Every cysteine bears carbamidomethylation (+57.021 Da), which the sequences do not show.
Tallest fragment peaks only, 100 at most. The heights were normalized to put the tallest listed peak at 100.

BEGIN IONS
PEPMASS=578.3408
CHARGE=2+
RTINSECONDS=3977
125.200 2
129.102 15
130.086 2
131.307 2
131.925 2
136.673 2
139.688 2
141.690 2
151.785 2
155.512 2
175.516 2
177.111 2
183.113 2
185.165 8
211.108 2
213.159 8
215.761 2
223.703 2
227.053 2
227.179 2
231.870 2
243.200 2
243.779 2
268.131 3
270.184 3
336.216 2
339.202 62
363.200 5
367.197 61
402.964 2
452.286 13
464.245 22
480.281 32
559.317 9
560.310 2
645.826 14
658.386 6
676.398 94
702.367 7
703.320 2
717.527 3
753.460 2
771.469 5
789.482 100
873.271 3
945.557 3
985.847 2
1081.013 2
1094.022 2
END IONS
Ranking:
- [Gln->pyro-Glu]-QVGVIVLTTSR | near certain, 99%
Modifications: cyclisation to pyroglutamate on the N-terminus; Formula: C51H90N14O16; Cleavages seen: 6 of 10; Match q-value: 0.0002; Protein: Small ribosomal subunit protein uS8A (rps2201, P0CT58); Taxon: Schizosaccharomyces pombe; Precursor neutral mass: 1154.667 Da; Residues the ladder does not order: Q1-V2, V6-L7, T9-R11
Peaks accounted for: 183.11 = a(2) | 185.17 = internal-VI-CO | 211.11 = b(2) | 213.16 = internal-VI | 268.13 = b(3) | 339.20 = a(4) | 363.20 = y(3) | 367.20 = b(4) | 452.29 = a(5) | 464.25 = y(4) | 480.28 = b(5) | 559.32 = y(5)-H2O | 658.39 = y(6)-H2O | 676.40 = y(6) | 771.47 = y(7)-H2O | 789.48 = y(7)

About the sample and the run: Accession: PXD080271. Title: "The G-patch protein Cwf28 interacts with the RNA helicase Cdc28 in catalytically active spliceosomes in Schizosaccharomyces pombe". The sample analysed here came from Schizosaccharomyces pombe. The study asks which proteins associate with the essential fission yeast G-patch protein Cwf28, to place it within the spliceosome. Native Cwf28-containing complexes were isolated by tandem affinity purification from a TAP-tagged strain and identified by LC-MS/MS. Two biological replicates were each measured in technical duplicate, with no control pulldown. Sample details: strain: h- cwf28-TAP::KanMX4; genotype: Cwf28 C-terminally TAP-tagged; material: tandem affinity purification eluate from cells; treatment: bait: Cwf28-TAP; medium: YE + 5S, 32 °C; extract: tandem affinity purification, tryptic digest. Protein cleavage by trypsin. Instrument used: LTQ Orbitrap Elite. Fragmentation used: HCD.